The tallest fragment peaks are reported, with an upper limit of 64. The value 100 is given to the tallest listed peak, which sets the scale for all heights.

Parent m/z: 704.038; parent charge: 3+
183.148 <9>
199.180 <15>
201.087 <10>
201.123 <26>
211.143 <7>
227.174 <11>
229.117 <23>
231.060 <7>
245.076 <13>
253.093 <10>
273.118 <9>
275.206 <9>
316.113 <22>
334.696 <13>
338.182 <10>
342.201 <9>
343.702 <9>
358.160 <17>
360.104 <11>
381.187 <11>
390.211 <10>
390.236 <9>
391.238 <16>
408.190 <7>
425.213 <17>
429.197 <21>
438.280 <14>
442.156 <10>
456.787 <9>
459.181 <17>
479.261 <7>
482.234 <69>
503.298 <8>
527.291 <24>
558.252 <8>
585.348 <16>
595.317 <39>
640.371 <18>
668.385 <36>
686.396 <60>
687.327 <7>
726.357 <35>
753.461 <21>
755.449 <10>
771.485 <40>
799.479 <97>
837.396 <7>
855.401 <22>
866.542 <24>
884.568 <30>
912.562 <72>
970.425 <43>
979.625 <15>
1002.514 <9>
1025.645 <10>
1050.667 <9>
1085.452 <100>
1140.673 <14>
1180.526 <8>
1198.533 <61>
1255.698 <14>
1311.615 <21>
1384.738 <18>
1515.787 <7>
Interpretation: RLPAFTILLDDEMLGSYR, 99%
Modifications: none | Formula: C95H152N24O28S | Calculated mass: 2109.0929 Da | Bond coverage: 13 of 17 | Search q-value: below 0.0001 | Source protein: NAD kinase (nadK, Q8KG83) | Position in protein: 146-163 | Residues whose order the peaks leave open: R1-A4, Y17-R18
Interpreted peaks: y2+ (338.18), y3+ (425.21), y4+ (482.23), y5+ (595.32), y6+ (726.36), y7+ (855.40), y8+ (970.43), y9+ (1085.45), y10+ (1198.53), y11+ (1311.62), b4+ (438.28), b5+ (585.35), b6+ (686.40), b6++ (343.70), b7+ (799.48), b8+ (912.56), b8++ (456.79), b9+ (1025.65), b10+ (1140.67), b11+ (1255.70), b12+ (1384.74), b13+ (1515.79), y3-NH3+ (408.19), y7-H2O+ (837.40), y10-H2O+ (1180.53), b6-H2O+ (668.39), b6-H2O++ (334.70), b7-H2O++ (391.24), a7+ (771.49), a8+ (884.57), LP-CO internal (183.15), IL-CO internal (199.18), LD-CO internal (201.12), LP internal (211.14), IL internal (227.17), LD internal (229.12), DD internal (231.06), DE internal (245.08), LLD internal (342.20), DDE internal (360.10)

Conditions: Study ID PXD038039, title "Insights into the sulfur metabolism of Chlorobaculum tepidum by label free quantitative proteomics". The sample derives from Chlorobaculum tepidum TLS. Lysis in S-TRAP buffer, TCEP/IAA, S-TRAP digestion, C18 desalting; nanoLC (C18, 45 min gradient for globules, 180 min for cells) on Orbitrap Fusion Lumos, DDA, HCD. Conditions of this sample: material: whole cell lysate; time: 20 hours post incubation. For digestion, trypsin was used. Fragment ions were generated by HCD.